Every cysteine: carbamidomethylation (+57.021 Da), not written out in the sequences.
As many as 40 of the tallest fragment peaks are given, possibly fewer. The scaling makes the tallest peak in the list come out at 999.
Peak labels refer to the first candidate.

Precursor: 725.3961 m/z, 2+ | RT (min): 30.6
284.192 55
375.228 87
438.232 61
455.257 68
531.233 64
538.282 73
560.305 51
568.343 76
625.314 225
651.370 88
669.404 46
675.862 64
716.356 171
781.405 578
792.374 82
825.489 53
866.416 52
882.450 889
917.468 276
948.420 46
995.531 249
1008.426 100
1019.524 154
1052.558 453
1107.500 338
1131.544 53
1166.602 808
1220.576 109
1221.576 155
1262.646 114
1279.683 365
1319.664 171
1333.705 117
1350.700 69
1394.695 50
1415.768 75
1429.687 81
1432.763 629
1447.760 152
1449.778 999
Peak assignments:
- precursor, 1449.78
- y8, 882.45
- y11, 1166.60
- y7, 781.41
- y10, 1052.56
- y12, 1279.68
- y9, 995.53
- y5, 625.31
- y13-NH3, 1333.71
- y12-NH3, 1262.65
- b7-H2O, 651.37
- y3, 375.23
- b6, 568.34
- y4, 538.28
- y13, 1350.70
- b5, 455.26
- y13++, 675.86
- b5-NH3, 438.23
- b3, 284.19
- b9, 825.49
Top hit: VAINGLTGVSYIDK (high, 99%)
PTMs: none | Chemical formula: C65H108N16O21 | Calculated monoisotopic mass: 1448.7875 Da | Precursor mass error: -6.8 ppm | Source protein: Glucose-6-phosphate 1-epimerase (PDIGIT_LOCUS3579, A0A9W4U8V6) | Precursor neutral mass: 1448.778 Da

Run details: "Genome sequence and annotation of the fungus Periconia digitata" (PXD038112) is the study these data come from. The analysed material came from Periconia digitata. Sample conditions: strain: Y3 (CNCM I-4278); material: mycelium. Cleavage enzyme: trypsin. The mass spectrometer used for acquisition was timsTOF Pro.